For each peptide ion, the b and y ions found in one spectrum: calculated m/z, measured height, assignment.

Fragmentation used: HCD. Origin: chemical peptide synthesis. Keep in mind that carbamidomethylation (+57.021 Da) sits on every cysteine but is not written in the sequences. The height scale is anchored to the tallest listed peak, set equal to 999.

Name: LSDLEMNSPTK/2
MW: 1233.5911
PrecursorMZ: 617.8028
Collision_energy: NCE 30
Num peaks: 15
147.113 80 y1
201.123 529 b2
248.160 20 y2
316.150 629 b3
345.213 350 y3
429.234 50 b4
432.245 210 y4
460.231 50 y8^2+
546.288 220 y5
558.277 40 b5
677.329 629 y6
806.371 999 y7
919.455 450 y8
1034.482 889 y9
1121.514 759 y10

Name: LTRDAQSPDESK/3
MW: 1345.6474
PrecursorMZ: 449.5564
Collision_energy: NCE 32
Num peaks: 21
147.113 90 y1
215.139 40 b2
234.145 390 y2
243.637 40 b4^2+
279.156 30 b5^2+
288.137 490 y5^2+
331.653 60 y6^2+
343.185 70 b6^2+
363.187 210 y3
371.240 30 b3
386.701 40 b7^2+
478.214 290 y4
486.267 130 b4
557.304 260 b5
566.765 80 y10^2+
575.267 999 y5
600.778 30 b11^2+
617.289 340 y11^2+
662.299 470 y6
685.363 430 b6
772.395 160 b7

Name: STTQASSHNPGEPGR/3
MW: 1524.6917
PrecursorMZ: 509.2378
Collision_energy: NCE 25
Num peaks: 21
165.100 20 y3^2+
189.087 220 b2
306.659 130 y6^2+
329.193 190 y3
418.193 30 b4
432.210 40 y8^2+
457.702 30 b9^2+
458.236 30 y4
475.726 60 y9^2+
489.230 60 b5
515.257 50 y5
519.242 330 y10^2+
534.739 10 b11^2+
554.760 739 y11^2+
599.260 20 b12^2+
612.310 310 y6
618.789 350 y12^2+
669.313 999 y13^2+
719.837 30 y14^2+
726.353 80 y7
914.396 50 b9

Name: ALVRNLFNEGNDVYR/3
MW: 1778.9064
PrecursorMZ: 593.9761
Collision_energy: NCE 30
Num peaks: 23
175.119 150 y1
185.128 190 b2
334.216 90 b6^2+
338.182 320 y2
437.251 340 y3
440.298 70 b4
464.772 60 b8^2+
483.717 10 y8^2+
529.293 90 b9^2+
552.278 370 y4
554.341 230 b5
666.321 300 y5
667.425 679 b6
723.342 999 y6
748.866 90 y12^2+
798.400 430 y13^2+
814.493 589 b7
852.385 340 y7
854.942 10 y14^2+
928.536 260 b8
966.428 490 y8
1057.579 60 b9
1113.496 40 y9

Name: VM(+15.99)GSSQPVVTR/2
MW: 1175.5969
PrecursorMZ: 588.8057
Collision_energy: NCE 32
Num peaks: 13
175.119 70 y1
247.111 100 b2
276.167 80 y2
304.133 30 b3
375.235 40 y3
474.303 20 y4
539.271 50 y10^2+
571.356 500 y5
699.415 90 y6
786.447 190 y7
873.479 130 y8
930.500 999 y9
1077.536 30 y10

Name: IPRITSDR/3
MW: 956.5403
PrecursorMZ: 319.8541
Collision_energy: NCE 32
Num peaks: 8
175.119 420 y1
290.146 20 y2
367.245 20 b3
374.209 90 y6^2+
377.178 90 y3
422.735 999 y7^2+
478.226 170 y4
591.310 300 y5

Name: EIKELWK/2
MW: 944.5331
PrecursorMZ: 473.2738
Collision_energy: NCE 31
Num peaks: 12
147.113 999 y1
243.134 70 b2
333.192 460 y2
352.211 300 y5^2+
371.229 170 b3
408.753 210 y6^2+
446.276 320 y3
500.271 90 b4
575.319 500 y4
613.356 30 b5
703.414 749 y5
799.435 40 b6

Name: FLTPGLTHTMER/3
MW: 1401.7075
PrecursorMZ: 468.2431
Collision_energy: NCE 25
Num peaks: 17
175.119 40 y1
261.160 270 b2
337.158 20 y5^2+
362.207 80 b3
387.682 30 y6^2+
435.202 20 y3
444.224 30 y7^2+
472.735 170 y8^2+
521.261 999 y9^2+
536.250 70 y4
571.785 859 y10^2+
628.327 30 y11^2+
673.309 80 y5
774.356 110 y6
887.440 20 y7
944.462 60 y8
1041.515 20 y9

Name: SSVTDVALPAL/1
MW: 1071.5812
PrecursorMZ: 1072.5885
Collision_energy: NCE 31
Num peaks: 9
203.139 80 y2
274.140 130 b3
300.192 999 y3
375.187 160 b4
413.276 370 y4
490.214 350 b5
589.283 320 b6
660.320 739 b7
773.404 180 b8

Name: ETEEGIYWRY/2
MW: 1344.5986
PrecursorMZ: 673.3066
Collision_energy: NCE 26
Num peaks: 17
182.081 20 y1
231.098 110 b2
338.182 160 y2
360.140 60 b3
489.183 20 b4
493.740 10 y7^2+
524.262 320 y3
546.204 40 b5
558.261 20 y8^2+
659.288 30 b6
687.325 999 y4
800.409 140 y5
822.352 10 b7
857.430 639 y6
986.473 300 y7
1115.516 240 y8
1216.563 10 y9